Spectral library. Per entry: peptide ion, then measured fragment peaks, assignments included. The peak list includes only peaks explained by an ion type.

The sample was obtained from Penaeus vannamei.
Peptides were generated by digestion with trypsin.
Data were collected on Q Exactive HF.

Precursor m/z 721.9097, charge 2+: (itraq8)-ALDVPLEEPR
272.1701; 100.00 [y2] | 175.1199; 84.13 [y1] | 604.3544; 53.22 [b3] | 839.4620; 46.26 [y7] | 703.4183; 26.55 [b4] | 740.3903; 24.10 [y6] | 1067.5697; 23.82 [y9] | 102.0548; 17.08 [E immonium] |
255.1445; 16.10 [y2-NH3] | 158.0926; 14.21 [y1-NH3]
Probability: 99%

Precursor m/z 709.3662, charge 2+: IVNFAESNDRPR
185.1649; 100.00 [a2] | 428.2716; 70.84 [y3] | 272.1715; 65.22 [y2] | 327.2013; 59.13 [b3] | 213.1594; 55.12 [b2] | 175.1192; 52.12 [y1] | 603.2833; 43.91 [y10^2] | 1188.5378; 36.33 [y10-NH3] |
652.8215; 29.08 [y11^2] | 700.8431; 28.76 [prec-NH3^2] | 927.4282; 28.52 [y8-NH3] | 372.6932; 28.29 [y6^2] | 856.3943; 25.35 [y7-NH3] | 744.3729; 19.25 [y6] | 944.4512; 19.06 [y8] | 112.0871; 17.75 [R-NH3 immonium] |
333.1566; 17.16 [internal NFA] | 1074.4960; 17.13 [y9-NH3] | 411.2457; 16.58 [y3-NH3] | 873.4202; 16.37 [y7] | 546.2612; 16.14 [y9^2] | 1205.5664; 15.89 [y10]
Probability: 99%